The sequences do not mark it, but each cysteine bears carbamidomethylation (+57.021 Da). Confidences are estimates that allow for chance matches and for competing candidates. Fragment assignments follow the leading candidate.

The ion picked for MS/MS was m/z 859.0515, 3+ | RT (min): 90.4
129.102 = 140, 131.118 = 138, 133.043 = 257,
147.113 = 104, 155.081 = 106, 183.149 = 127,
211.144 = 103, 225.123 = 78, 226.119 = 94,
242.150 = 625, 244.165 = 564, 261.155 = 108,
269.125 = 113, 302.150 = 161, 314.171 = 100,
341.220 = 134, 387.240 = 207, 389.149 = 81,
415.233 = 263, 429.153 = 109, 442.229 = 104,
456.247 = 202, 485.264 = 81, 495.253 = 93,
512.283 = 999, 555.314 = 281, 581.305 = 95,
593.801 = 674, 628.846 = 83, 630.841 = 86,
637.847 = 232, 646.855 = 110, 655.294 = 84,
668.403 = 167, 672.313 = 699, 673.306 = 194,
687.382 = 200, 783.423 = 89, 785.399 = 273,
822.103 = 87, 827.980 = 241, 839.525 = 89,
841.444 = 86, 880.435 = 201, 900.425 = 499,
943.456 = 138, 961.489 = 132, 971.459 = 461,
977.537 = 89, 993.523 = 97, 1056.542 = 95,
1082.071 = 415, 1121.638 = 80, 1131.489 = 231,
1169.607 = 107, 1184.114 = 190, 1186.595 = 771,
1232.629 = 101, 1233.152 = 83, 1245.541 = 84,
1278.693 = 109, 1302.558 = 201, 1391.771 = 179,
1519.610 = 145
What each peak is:
m/z 512.283: y(5)
m/z 672.313: y(6)
m/z 242.150: b(2)
m/z 244.165: y(2)
m/z 900.425: y(8)
m/z 971.459: y(9)
m/z 555.314: b(5)
m/z 785.399: y(7)
m/z 415.233: y(4)
m/z 133.043: imm. C(cam)
m/z 1131.489: y(10)
m/z 456.247: b(4)
m/z 1302.558: y(12)
m/z 668.403: b(6)
m/z 1519.610: y(14)
m/z 129.102: y(1)-H2O
m/z 943.456: b(8)
m/z 341.220: b(3)
m/z 269.125: int(PGN)
m/z 429.153: int(CPGN)
m/z 155.081: int(PG)
m/z 442.229: int(QVDV)
m/z 147.113: y(1)
m/z 314.171: int(VDV)
m/z 1056.542: b(9)
m/z 495.253: y(5)-NH3
m/z 783.423: b(7)
m/z 655.294: y(6)-NH3
m/z 1245.541: y(11)
m/z 389.149: int(LDC)
m/z 225.123: b(2)-NH3
Top candidate: IQVDVLDCLGCGNCADICPGNPK
Reliability: 0.99
Other contenders: n/a
Modifications: only the fixed ones; Elemental formula: C104H171N31O37S4; Monoisotopic mass: 2574.1335 Da; Error: -0.3 ppm; Intensity explained: 57%; Cleavages seen: 19 of 22; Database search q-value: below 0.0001; Stretches of unproven order: I1-Q2, G10-C11, G20-N21

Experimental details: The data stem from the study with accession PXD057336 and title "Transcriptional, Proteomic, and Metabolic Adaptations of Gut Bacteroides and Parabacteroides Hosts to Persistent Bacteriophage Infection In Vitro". The proteins underwent trypsin digestion. Acquisition details: instrument Orbitrap Exploris 480, fragmentation HCD.